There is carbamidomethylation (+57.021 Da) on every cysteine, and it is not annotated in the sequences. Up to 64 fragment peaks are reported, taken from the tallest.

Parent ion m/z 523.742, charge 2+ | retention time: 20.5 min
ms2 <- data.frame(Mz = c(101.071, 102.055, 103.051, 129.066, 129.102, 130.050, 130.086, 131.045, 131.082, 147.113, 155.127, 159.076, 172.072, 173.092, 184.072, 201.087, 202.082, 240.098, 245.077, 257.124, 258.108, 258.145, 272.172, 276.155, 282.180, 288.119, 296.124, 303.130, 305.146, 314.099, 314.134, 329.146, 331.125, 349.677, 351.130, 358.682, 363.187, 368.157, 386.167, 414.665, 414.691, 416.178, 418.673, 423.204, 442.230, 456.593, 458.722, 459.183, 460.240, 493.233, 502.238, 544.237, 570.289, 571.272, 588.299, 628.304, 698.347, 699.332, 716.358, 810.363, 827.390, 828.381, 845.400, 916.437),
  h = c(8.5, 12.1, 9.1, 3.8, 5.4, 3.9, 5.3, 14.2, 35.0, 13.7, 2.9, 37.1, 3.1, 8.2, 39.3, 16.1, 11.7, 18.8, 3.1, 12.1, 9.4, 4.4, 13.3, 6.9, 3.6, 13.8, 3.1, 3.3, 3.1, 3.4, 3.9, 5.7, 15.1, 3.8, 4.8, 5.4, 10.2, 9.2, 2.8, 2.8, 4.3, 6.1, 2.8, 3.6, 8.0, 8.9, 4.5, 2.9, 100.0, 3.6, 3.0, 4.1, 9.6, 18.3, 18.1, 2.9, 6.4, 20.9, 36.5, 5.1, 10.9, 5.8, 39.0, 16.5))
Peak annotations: 147.11 = y1; 276.16 = y2; 363.19 = y3; 460.24 = y4; 588.30 = y5; 716.36 = y6; 358.68 = y6^2+; 845.40 = y7; 423.20 = y7^2+; 916.44 = y8; 458.72 = y8^2+; 131.05 = b1; 202.08 = b2; 331.13 = b3; 459.18 = b4; 129.10 = y1-H2O; 130.09 = y1-NH3; 258.15 = y2-H2O; 442.23 = y4-H2O; 570.29 = y5-H2O; 571.27 = y5-NH3; 698.35 = y6-H2O; 699.33 = y6-NH3; 349.68 = y6-H2O^2+; 827.39 = y7-H2O; 828.38 = y7-NH3; 414.69 = y7-NH3^2+; 184.07 = b2-H2O; 103.05 = a1; 303.13 = a3; 173.09 = int. AE-CO; 201.09 = int. AE; 240.10 = int. EQ-H2O; 257.12 = int. QQ; 258.11 = int. EQ; 296.12 = int. PSE-H2O; 314.13 = int. PSE; 329.15 = int. AEQ; 368.16 = int. EQQ-H2O; 386.17 = int. EQQ; 101.07 = Imm-Q; 102.06 = Imm-E
Candidate: (carb)-SAEQQPSEK
Confidence: 99%
Runners-up: none
Mods: carbamylation on the N-terminus | Chemical formula: C41H67N13O19 | Intensity explained: 77% | Backbone bonds with an ion: 8 of 8 | From protein: Calpastatin (CAST, P20810) | Location: 87-95 | Protein's organism: Homo sapiens | Neutral mass: 1045.469 Da | Residues the ladder does not order: none

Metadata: Sampled organism(s): Homo sapiens. Sample conditions: material: cells; strain: 143B.TK- and its rho0 derivative (mixed); method: SILAC labelling, Q Exactive; silac mix: rho0 cells versus parental 143B.TK- cells. Digestion was done with trypsin. How were the ions fragmented? By HCD.